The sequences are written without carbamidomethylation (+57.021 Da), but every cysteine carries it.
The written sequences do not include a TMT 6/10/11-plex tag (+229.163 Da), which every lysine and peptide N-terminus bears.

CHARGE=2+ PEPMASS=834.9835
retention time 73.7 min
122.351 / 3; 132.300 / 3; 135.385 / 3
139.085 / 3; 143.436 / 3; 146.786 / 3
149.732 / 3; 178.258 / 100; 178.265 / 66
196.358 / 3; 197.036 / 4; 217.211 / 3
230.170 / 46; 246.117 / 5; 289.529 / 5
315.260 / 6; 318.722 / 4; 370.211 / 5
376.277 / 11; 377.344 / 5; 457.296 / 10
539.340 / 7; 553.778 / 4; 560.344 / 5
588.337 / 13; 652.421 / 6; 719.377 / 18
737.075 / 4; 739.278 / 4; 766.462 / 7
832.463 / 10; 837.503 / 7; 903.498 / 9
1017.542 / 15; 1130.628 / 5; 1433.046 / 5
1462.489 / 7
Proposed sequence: INMMLANLYK
Confidence: 0.99
Modifications: only the fixed ones
Molecular formula: C70[13C]8H131N15[15N]2O18S2
Theoretical neutral mass: 1667.9509 Da
Mass error: +1.0 ppm
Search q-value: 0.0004
Neutral mass: 1667.952 Da
Order not shown by the fragments: I1-N2
Fragment ions: y1+ at 376.277 | y2+ at 539.340 | y3+ at 652.421 | y4+ at 766.462 | y5+ at 837.503 | b2+ at 457.296 | b3+ at 588.337 | b4+ at 719.377 | b5+ at 832.463 | b6+ at 903.498 | b7+ at 1017.542 | b8+ at 1130.628 | a1+ at 315.260 | a3+ at 560.344 | intact tag at 230.170

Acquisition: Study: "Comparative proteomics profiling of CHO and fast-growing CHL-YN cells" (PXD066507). Origin (species): Cricetulus griseus. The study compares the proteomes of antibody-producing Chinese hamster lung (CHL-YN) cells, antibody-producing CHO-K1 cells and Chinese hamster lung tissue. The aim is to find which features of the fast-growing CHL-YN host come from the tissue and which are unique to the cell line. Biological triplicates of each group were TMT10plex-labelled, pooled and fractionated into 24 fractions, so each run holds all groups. Sample details: tmt channels: CHO-K1-IgG cells, CHL-YN-IgG cells, lung tissue (triplicates); fraction: 23. The protein sample was treated with trypsin for digestion. Acquisition: HCD on Orbitrap Fusion Lumos.